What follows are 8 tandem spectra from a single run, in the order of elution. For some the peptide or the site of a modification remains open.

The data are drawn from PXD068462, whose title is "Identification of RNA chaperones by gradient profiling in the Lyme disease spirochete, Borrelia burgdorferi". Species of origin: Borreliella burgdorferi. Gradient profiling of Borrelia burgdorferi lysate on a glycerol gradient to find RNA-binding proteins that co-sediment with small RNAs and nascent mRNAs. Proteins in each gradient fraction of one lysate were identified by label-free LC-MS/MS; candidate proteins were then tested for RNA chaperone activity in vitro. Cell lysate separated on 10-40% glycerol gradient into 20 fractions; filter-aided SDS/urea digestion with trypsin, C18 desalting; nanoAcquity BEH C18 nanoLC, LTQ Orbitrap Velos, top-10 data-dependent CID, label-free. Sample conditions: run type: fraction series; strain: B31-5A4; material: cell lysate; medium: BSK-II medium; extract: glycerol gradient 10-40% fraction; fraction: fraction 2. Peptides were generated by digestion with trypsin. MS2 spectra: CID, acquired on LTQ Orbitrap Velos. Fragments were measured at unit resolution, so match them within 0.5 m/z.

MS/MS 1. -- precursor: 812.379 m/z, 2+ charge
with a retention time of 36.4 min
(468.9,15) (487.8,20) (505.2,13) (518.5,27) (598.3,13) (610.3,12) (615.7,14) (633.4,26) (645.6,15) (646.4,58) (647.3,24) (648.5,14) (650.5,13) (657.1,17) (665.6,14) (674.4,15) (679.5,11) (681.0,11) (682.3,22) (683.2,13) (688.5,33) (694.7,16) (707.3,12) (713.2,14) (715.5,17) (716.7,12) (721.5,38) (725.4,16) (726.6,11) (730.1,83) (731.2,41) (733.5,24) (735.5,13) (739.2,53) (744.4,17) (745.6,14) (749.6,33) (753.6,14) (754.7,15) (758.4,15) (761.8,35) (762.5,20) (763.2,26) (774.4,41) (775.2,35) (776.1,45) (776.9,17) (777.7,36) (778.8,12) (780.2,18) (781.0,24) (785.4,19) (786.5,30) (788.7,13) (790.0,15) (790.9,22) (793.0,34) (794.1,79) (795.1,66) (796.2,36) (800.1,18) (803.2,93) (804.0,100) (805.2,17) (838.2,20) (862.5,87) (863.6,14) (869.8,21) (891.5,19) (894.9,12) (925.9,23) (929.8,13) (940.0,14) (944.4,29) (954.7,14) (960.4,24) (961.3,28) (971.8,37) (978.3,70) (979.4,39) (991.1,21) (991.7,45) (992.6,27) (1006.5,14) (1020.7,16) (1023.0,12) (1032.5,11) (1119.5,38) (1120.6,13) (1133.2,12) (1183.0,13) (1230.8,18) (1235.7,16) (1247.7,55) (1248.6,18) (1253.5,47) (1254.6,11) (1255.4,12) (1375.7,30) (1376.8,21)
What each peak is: 505.2 -> y4 | 633.4 -> y5 | 646.4 -> b5 | 647.3 -> b5+i | 688.5 -> b11²⁺ | 733.5 -> b6 | 762.5 -> y6 | 803.2 -> parent-H2O²⁺ | 862.5 -> b7 | 863.6 -> b7+i | 891.5 -> y7 | 960.4 -> y8-H2O | 978.3 -> y8 | 979.4 -> y8+i | 1119.5 -> b9 | 1120.6 -> b9+i | 1247.7 -> b10 | 1248.6 -> b10+i | 1253.5 -> y10 | 1254.6 -> y10+i | 1375.7 -> b11 | 1376.8 -> b11+i
Suggested sequence: IEKFQSEEQQQTE
ID confidence: 99%
Molecular formula: C68H106N18O28; Cleavages seen: 8 of 12; Measured neutral mass: 1622.743 Da

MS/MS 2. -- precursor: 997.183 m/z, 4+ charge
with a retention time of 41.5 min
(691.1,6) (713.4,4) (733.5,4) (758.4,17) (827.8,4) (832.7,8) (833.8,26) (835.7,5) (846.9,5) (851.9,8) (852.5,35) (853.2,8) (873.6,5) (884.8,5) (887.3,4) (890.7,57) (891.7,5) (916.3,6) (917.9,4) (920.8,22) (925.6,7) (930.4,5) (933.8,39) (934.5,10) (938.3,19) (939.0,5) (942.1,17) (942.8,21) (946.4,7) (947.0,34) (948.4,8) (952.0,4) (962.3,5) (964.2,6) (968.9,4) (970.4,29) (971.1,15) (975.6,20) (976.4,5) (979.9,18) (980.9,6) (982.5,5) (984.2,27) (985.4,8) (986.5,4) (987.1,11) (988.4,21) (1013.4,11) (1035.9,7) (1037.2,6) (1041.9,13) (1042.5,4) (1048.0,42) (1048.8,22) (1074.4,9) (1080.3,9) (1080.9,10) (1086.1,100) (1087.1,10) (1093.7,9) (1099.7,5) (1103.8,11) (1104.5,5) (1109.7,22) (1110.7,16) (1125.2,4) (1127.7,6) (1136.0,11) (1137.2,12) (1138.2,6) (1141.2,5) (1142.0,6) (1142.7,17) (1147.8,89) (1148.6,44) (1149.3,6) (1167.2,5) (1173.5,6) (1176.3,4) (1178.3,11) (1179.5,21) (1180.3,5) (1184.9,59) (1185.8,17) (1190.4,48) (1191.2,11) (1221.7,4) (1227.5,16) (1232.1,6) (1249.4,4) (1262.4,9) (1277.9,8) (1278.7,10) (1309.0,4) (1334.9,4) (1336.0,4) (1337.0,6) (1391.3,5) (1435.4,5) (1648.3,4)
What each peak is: 713.4 -> b7-H2O | 733.5 -> y6 | 758.4 -> y20³⁺ | 852.5 -> y23³⁺ | 942.1 -> y16²⁺ | 1035.9 -> y18²⁺ | 1277.9 -> y23²⁺
Suggested sequence: DSSQQNANSQQENGPQSNTSEEGKEADYEVVDEDKK picked at isotope +1
ID confidence: 25%
Close rivals: DSSQQNANSQQENGPQSN(+0.98)TSEEGKEADYEVVDEDKK, probability 10%; DSSQQNANSQQEN(+0.98)GPQSNTSEEGKEADYEVVDEDKK, probability 5%
The extra dalton could be deamidation or an isotope peak.
Measured neutral mass: 3984.703 Da (M+1 peak)

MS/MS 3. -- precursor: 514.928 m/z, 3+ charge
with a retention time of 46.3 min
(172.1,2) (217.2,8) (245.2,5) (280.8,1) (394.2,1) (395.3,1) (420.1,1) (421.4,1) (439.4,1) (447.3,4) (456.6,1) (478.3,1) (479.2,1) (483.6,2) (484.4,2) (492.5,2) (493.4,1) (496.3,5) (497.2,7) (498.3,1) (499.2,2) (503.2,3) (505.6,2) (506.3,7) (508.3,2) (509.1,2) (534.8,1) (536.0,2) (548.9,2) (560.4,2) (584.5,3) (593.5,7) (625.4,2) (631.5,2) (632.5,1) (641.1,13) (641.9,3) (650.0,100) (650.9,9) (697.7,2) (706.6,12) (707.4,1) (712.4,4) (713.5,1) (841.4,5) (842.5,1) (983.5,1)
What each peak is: 217.2 -> a2 | 447.3 -> y4 | 492.5 -> b9²⁺ | 584.5 -> y11-H2O²⁺ | 631.5 -> y6 | 632.5 -> y6+i | 641.1 -> y12-H2O²⁺ or b12²⁺ | 650.0 -> y12²⁺ | 706.6 -> y13²⁺
Suggested sequence: MIIN(+0.98)HNTSAINASR
ID confidence: 50%
Close rivals: MIINHN(+0.98)TSAINASR, probability 45%
The doubt is over which residue is modified.
Measured neutral mass: 1541.762 Da

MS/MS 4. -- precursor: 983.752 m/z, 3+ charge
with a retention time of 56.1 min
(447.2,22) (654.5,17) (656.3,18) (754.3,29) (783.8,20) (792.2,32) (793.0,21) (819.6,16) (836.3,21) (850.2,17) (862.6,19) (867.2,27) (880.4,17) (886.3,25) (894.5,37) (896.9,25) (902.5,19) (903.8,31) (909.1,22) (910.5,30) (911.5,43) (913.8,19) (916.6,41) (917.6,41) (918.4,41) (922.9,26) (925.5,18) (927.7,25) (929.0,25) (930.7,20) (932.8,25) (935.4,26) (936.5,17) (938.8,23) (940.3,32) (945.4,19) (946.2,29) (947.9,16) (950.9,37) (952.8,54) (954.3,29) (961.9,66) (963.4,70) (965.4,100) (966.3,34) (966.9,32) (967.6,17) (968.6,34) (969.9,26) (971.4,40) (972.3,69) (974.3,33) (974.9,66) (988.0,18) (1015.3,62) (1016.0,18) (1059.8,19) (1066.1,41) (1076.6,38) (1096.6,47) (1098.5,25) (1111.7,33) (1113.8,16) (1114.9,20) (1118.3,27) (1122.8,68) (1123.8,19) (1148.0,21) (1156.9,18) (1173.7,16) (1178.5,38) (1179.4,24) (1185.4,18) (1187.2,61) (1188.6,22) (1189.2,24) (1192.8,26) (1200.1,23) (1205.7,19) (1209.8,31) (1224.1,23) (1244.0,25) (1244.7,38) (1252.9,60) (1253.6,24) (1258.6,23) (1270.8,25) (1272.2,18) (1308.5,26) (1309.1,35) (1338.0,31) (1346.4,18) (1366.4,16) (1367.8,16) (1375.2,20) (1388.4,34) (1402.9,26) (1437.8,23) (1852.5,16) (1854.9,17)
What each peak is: 792.2 -> y14²⁺ | 913.8 -> y16²⁺ | 971.4 -> y17²⁺ | 1015.3 -> y18²⁺ | 1096.6 -> y9 | 1122.8 -> y20²⁺ | 1187.2 -> y21²⁺ | 1252.9 -> y22²⁺ | 1270.8 -> b23²⁺ | 1366.4 -> b12 | 1367.8 -> y12
Suggested sequence: ISDEMENTSDEDSKVTAPMTDKDMMK picked at isotope +1
ID confidence: 45%
Close rivals: ISDEMEN(+0.98)TSDEDSKVTAPMTDKDMMK, probability 35%
The extra dalton could be deamidation or an isotope peak.
Measured neutral mass: 2948.234 Da (M+1 peak)

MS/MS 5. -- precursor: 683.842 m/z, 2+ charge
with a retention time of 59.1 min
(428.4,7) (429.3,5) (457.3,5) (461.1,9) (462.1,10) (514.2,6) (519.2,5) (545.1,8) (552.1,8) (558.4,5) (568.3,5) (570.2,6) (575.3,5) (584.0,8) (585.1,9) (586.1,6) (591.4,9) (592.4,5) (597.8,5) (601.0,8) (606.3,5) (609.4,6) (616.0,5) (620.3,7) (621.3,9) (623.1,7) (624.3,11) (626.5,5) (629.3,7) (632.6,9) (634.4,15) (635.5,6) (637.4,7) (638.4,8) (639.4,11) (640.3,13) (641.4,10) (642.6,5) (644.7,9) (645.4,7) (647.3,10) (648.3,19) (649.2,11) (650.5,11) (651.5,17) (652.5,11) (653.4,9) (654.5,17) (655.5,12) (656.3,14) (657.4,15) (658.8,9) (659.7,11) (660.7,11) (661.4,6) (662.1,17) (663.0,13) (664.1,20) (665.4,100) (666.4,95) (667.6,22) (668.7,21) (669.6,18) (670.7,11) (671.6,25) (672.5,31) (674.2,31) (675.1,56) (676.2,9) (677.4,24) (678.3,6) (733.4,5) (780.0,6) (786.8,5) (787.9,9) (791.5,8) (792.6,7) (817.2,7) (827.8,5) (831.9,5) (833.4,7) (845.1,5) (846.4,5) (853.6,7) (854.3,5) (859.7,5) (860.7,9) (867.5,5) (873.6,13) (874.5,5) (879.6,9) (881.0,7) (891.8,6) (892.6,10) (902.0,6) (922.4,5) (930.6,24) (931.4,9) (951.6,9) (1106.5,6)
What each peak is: 457.3 -> b4-H2O | 558.4 -> b5-H2O | 591.4 -> y5 | 675.1 -> parent-H2O²⁺ | 791.5 -> y7 | 892.6 -> y8 | 1106.5 -> y10
Suggested sequence: METLTISN(+0.98)ELSK
ID confidence: 70%
Measured neutral mass: 1365.669 Da

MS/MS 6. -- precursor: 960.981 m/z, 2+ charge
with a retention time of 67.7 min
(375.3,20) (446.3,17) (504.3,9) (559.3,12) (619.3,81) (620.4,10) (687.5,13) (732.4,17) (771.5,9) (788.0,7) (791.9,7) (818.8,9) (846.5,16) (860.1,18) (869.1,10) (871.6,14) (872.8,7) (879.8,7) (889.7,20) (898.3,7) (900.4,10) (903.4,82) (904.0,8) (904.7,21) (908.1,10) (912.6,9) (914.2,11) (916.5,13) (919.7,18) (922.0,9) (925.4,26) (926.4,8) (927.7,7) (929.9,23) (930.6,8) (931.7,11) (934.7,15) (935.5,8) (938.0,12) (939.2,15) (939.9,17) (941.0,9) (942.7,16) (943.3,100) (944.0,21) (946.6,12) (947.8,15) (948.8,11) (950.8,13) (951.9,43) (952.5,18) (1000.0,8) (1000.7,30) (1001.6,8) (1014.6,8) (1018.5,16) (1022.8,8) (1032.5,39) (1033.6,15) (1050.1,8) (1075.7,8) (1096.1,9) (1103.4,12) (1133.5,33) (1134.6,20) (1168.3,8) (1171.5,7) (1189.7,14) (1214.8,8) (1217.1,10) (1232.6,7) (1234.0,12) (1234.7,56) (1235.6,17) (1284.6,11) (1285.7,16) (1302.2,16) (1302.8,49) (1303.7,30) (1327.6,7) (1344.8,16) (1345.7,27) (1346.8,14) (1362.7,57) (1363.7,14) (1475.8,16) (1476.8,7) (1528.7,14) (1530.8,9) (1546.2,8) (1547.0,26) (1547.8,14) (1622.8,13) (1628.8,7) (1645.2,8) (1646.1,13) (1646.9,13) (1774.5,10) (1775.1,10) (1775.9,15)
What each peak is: 375.3 -> y3 | 446.3 -> b4 | 504.3 -> y4 | 559.3 -> b5 | 619.3 -> y5 | 620.4 -> y5+i | 687.5 -> b6 | 732.4 -> y6 | 771.5 -> b7-NH3 | 846.5 -> y7 | 869.1 -> y15²⁺ | 871.6 -> b8-H2O | 872.8 -> b8-H2O+i | 889.7 -> b8 | 903.4 -> y8 | 951.9 -> parent-H2O²⁺ | 1000.7 -> b9-H2O | 1001.6 -> b9-H2O+i | 1014.6 -> y9-H2O | 1018.5 -> b9 | 1032.5 -> y9 | 1033.6 -> y9+i | 1075.7 -> b10 | 1133.5 -> y10 | 1134.6 -> y10+i | 1171.5 -> b11-H2O | 1189.7 -> b11 | 1234.7 -> y11 | 1235.6 -> y11+i | 1284.6 -> b12-H2O | 1285.7 -> b12-NH3 | 1302.8 -> b12 | 1303.7 -> b12+i | 1345.7 -> y12-NH3 | 1346.8 -> y12-NH3+i | 1362.7 -> y12 | 1363.7 -> y12+i | 1475.8 -> y13 | 1476.8 -> y13+i | 1528.7 -> b14-H2O | 1547.0 -> b14 | 1547.8 -> b14+i | 1622.8 -> y14 | 1628.8 -> b15-NH3
Suggested sequence: AINFIQTTEGNLN(+0.98)EVEK
ID confidence: 98%
Molecular formula: C83H133N21O31; Cleavages seen: 13 of 16; Measured neutral mass: 1919.947 Da

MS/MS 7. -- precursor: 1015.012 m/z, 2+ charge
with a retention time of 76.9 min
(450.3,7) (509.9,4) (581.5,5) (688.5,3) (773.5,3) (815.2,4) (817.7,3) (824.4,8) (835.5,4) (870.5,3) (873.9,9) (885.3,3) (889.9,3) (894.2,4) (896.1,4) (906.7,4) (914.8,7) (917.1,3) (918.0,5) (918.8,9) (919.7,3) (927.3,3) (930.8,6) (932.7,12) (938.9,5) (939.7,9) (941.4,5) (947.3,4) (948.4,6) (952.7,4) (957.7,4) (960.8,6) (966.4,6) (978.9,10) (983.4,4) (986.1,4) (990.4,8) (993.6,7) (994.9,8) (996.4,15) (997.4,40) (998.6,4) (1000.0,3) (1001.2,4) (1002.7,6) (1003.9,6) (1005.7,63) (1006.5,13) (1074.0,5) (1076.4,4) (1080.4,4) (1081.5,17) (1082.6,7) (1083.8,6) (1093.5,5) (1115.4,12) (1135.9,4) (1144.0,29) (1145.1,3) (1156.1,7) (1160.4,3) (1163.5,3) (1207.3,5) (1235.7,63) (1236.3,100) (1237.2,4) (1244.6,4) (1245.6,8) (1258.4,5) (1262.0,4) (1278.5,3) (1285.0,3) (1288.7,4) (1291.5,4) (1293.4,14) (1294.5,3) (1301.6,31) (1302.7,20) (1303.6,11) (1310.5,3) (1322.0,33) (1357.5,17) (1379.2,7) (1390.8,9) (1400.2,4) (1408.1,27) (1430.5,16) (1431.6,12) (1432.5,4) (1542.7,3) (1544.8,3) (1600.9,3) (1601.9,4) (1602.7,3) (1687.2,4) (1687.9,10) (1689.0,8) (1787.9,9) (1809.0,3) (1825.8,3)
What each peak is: 688.5 -> y6 | 947.3 -> b9 | 1005.7 -> parent-H2O²⁺ | 1081.5 -> y9 | 1093.5 -> b10-NH3 | 1244.6 -> y10 | 1301.6 -> y11 | 1302.7 -> y11+i | 1430.5 -> y12 | 1431.6 -> y12+i | 1687.9 -> y15 | 1689.0 -> y15+i
Suggested sequence: QIVSGLEGYYTEEELLGK picked at isotope +1
ID confidence: 99%
Molecular formula: C91H142N20O32; Cleavages seen: 6 of 17; Measured neutral mass: 2028.009 Da (M+1 peak)

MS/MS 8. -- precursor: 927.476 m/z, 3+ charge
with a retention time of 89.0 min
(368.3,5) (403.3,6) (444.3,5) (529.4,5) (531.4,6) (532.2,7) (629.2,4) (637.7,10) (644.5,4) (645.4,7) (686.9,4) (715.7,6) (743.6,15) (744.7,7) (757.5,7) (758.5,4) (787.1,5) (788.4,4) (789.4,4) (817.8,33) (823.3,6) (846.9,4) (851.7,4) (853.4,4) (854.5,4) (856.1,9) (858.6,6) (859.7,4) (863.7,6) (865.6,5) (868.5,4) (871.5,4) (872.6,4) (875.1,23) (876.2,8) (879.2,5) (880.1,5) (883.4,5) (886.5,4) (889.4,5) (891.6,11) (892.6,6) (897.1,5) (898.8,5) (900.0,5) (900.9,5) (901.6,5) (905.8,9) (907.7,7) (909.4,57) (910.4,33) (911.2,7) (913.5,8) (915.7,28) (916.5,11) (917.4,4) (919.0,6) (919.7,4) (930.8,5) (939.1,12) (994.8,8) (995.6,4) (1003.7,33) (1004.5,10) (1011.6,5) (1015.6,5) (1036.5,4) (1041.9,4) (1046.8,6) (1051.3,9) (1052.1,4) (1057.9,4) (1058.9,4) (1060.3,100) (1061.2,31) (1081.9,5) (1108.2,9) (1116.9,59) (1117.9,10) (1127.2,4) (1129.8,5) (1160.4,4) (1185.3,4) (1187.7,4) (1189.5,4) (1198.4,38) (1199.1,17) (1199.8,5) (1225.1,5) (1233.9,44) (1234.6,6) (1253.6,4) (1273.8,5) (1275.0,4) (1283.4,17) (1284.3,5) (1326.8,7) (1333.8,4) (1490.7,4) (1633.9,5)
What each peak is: 444.3 -> y4 | 532.2 -> b5-NH3 | 637.7 -> y12²⁺ | 686.9 -> y13²⁺ | 743.6 -> y7 | 744.7 -> y7+i | 817.8 -> y16²⁺ | 856.1 -> y24³⁺ | 858.6 -> y8 | 859.7 -> y8+i | 875.1 -> y17²⁺ | 939.1 -> y18²⁺ | 1003.7 -> y19²⁺ | 1051.3 -> y20-H2O²⁺ | 1060.3 -> y20²⁺ | 1116.9 -> y21²⁺ | 1198.4 -> y22²⁺ | 1233.9 -> y23²⁺ | 1273.8 -> y12 | 1283.4 -> y24²⁺ | 1326.8 -> y25²⁺ | 1633.9 -> y16
Suggested sequence: QSVAYILEQN(+0.98)GFGVSEAKDGLEGVLR
ID confidence: 75%
Measured neutral mass: 2779.406 Da